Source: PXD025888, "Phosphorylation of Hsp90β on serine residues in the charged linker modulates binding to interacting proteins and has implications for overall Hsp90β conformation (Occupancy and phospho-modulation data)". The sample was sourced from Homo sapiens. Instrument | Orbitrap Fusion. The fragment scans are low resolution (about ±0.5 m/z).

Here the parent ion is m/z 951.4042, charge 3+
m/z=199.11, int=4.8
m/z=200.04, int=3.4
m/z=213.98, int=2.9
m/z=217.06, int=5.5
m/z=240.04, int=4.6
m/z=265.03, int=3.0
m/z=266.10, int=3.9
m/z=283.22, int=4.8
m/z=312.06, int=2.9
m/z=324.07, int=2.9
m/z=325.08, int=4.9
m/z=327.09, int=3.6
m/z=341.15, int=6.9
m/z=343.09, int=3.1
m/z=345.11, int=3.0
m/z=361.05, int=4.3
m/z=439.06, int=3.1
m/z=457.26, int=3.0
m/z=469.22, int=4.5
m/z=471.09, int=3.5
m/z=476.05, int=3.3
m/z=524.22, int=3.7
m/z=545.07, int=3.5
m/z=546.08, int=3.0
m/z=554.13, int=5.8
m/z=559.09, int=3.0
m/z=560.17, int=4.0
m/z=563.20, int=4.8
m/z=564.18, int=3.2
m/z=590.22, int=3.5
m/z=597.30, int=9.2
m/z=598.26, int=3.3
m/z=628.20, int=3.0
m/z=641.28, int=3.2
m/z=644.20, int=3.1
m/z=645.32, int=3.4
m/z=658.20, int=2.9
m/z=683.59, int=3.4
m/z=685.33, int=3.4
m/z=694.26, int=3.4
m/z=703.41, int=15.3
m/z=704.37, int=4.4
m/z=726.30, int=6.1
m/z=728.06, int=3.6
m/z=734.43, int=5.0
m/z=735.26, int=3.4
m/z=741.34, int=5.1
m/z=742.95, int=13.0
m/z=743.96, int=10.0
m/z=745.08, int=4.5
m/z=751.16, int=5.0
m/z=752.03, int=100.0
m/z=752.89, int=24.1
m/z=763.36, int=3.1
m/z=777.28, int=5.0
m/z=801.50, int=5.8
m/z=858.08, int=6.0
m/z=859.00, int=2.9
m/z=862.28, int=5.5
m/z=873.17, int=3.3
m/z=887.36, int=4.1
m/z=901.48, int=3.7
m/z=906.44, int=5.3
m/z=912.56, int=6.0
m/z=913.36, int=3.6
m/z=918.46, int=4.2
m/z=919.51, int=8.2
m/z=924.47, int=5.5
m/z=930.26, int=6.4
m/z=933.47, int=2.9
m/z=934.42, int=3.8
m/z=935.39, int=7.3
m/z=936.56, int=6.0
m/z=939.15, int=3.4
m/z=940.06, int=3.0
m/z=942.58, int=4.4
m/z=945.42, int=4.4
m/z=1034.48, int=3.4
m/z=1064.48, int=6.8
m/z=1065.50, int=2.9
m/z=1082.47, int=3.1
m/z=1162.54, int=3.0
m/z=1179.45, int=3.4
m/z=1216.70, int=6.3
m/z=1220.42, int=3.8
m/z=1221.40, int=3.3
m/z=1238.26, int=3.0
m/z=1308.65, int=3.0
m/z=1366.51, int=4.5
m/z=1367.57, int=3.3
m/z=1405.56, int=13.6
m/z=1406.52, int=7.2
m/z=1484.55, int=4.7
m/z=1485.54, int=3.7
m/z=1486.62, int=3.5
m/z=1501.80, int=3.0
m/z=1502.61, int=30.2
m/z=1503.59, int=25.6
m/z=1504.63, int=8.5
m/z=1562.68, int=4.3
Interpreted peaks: 283.22 = y2; 469.22 = y4; 597.30 = y6; 726.30 = y7; 1064.48 = y10; 1179.45 = y11; 1308.65 = y12; 1405.56 = y13; 703.41 = y13(2+); 1502.61 = y14; 752.03 = y14(2+); 801.50 = y15(2+); 924.47 = y17(2+); 1082.47 = y20(2+); 361.05 = b4; 560.17 = b6; 266.10 = y2-NH3; 742.95 = y14-H2O(2+); 343.09 = b4-H2O; 471.09 = b5-H2O; 598.26 = y6 iso1; 1065.50 = y10 iso1; 1406.52 = y13 iso1; 1503.59 = y14 iso1
Putative peptide: GSSEQAESDNMDVPPEDDSK[+8.0142]EGAGEQK[+8.0142] - 99%
PTMs: a heavy SILAC label on K20 and a heavy SILAC label on K27; Chemical formula: C99[13C]12H174N28[15N]4O53S; Mass error: -0.0 ppm; Intensity explained: 45%; Protein: Interleukin enhancer-binding factor 3 (ILF3, Q12906); Location: 55-81; Protein's organism: Homo sapiens